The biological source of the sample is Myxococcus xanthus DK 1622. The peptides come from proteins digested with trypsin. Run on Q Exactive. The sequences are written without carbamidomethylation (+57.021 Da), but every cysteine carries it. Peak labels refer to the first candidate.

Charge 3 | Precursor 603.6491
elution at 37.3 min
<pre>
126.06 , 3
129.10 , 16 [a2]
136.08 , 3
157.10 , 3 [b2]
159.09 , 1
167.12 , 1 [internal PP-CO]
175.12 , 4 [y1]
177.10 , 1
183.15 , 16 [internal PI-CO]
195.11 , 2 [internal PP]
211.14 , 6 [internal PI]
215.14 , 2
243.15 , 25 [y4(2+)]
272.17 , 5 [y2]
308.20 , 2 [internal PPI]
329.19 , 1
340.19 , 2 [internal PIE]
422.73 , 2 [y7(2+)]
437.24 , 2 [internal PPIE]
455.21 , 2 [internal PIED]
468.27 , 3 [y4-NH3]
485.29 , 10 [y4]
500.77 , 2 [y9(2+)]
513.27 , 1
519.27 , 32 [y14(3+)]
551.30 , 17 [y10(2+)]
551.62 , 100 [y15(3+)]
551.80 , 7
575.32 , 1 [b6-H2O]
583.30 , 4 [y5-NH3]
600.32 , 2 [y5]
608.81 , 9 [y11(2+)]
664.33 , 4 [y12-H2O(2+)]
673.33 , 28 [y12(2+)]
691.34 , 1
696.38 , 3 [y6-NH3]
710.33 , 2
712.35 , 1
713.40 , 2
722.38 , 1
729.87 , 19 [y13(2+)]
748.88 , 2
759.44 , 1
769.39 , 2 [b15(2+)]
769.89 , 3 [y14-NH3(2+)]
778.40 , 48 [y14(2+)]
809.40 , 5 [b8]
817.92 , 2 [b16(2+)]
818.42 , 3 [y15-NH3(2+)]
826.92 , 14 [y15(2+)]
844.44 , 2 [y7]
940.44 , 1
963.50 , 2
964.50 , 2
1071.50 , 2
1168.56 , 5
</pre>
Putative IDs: {"GVPPIEDTGVMLDGRPR": "99%"}
Elemental formula: C77H129N23O25S | Calculated monoisotopic mass: 1807.9251 Da | Mass error: +0.2 ppm | Cleavages seen: 12 of 16 | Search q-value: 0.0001 | Species: Myxococcus xanthus | Order not fixed by the main ion series: G1-V2, G9-V10, M11-L12, G14-R15